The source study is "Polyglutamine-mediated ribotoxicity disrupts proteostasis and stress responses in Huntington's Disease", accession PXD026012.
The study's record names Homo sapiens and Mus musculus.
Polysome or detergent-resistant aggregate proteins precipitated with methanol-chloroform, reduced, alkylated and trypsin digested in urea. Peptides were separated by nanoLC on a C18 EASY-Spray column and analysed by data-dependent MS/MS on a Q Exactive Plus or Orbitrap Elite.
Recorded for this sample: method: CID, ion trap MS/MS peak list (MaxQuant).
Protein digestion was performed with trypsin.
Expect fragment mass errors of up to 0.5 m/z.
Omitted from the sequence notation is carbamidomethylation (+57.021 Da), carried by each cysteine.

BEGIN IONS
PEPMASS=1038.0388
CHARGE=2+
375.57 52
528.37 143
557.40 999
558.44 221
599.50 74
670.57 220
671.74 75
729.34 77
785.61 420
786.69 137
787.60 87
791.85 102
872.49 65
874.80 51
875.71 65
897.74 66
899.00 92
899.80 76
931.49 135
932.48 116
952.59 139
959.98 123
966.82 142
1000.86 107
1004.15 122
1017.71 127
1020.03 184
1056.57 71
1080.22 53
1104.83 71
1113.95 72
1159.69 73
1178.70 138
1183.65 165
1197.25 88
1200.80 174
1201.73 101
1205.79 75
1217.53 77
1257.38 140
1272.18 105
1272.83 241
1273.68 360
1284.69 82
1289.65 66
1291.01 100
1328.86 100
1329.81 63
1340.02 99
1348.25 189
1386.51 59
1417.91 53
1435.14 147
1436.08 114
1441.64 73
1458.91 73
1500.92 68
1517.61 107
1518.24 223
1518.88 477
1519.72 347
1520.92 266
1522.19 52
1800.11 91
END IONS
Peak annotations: b4+ = 528.37 | y5+ = 557.40 | y5+ iso1 = 558.44 | b5+ = 599.50 | y6+ = 670.57 | y6+ iso1 = 671.74 | y7+ = 785.61 | y7+ iso1 = 786.69 | b7+ = 875.71 | b11-H2O+ = 1159.69 | y12+ = 1200.80 | y12+ iso1 = 1201.73 | b12-H2O+ = 1272.83 | b12-NH3+ = 1273.68 | y14-H2O+ = 1458.91 | b14-H2O+ = 1500.92 | b14+ = 1518.88 | b14+ iso1 = 1519.72 | b17+ = 1800.11
Peptide: [+43.0058]-EELLAEFGSGTLDLPALTR
Probability correct: 90%
Chemical formula: C91H147N23O32; Calculated mass: 2074.0582 Da; Mass error: +2.3 ppm; Source protein: Epiplakin (EPPK1, P58107); Neutral mass: 2074.063 Da